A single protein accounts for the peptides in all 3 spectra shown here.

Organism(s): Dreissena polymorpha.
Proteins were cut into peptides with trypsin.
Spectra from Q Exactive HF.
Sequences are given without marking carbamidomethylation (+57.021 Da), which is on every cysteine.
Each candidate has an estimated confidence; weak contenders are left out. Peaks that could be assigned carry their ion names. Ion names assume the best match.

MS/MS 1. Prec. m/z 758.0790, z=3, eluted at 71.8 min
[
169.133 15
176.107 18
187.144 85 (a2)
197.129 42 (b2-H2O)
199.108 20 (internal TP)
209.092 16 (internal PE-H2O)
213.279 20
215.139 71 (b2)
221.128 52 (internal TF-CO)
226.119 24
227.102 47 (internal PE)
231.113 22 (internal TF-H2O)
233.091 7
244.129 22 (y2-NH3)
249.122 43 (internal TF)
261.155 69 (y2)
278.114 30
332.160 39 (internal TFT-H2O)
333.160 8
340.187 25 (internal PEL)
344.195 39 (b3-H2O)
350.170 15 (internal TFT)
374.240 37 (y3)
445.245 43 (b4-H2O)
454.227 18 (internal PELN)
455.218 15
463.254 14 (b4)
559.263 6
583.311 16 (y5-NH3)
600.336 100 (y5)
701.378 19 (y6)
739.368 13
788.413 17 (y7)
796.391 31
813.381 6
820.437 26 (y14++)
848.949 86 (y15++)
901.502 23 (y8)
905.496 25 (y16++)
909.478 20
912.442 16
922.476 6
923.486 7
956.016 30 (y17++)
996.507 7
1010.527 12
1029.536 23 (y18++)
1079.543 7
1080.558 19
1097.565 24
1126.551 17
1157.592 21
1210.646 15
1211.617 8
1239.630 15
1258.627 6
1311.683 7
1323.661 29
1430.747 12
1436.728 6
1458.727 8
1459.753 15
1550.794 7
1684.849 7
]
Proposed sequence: ITFTIGPIRQEDLSTPELNK (99%)

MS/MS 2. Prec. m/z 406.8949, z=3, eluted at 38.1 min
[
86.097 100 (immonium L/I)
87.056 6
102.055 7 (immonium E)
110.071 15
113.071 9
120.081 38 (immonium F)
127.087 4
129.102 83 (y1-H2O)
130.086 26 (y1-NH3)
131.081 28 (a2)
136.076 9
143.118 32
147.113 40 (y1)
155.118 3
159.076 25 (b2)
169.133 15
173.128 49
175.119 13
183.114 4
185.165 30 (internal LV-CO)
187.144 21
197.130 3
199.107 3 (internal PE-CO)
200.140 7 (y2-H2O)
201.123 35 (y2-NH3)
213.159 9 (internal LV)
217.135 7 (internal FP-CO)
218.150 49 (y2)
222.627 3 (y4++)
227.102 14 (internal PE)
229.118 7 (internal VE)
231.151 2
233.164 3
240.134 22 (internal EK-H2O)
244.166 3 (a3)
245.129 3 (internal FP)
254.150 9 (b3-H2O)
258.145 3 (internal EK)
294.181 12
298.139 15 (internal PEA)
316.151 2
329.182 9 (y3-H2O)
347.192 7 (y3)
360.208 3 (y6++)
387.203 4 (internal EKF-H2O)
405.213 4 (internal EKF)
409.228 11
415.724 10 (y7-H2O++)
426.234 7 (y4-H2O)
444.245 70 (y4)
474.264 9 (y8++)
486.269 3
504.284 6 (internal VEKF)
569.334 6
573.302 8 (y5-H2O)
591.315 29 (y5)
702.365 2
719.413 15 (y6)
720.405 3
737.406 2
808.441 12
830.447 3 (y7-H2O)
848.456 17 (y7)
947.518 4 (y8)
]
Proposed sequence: ASLVEKFPEAK (99%)

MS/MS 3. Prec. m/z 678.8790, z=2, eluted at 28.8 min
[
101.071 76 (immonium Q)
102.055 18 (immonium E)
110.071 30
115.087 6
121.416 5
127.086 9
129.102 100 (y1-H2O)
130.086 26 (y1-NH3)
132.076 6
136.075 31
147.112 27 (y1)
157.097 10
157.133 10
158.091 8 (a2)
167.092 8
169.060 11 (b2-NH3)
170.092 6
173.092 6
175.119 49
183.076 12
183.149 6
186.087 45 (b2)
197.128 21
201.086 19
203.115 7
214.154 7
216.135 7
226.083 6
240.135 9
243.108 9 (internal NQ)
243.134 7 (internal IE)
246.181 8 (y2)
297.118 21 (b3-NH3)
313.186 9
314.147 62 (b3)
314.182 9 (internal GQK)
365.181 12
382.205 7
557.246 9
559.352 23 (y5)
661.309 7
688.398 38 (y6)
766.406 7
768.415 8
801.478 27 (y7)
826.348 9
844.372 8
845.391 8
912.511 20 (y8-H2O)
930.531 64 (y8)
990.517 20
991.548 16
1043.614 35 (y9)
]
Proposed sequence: ANQIEIEGQKVK (99%)

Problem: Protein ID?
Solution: Uncharacterized protein (DPMN_034226, A0A9D4M8K8).

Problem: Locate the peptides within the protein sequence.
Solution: ITFTIGPIRQEDLSTPELNK (6-25), ASLVEKFPEAK (137-147), ANQIEIEGQKVK (177-188).

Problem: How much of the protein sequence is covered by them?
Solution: 43 of 341 amino acid residues (13%).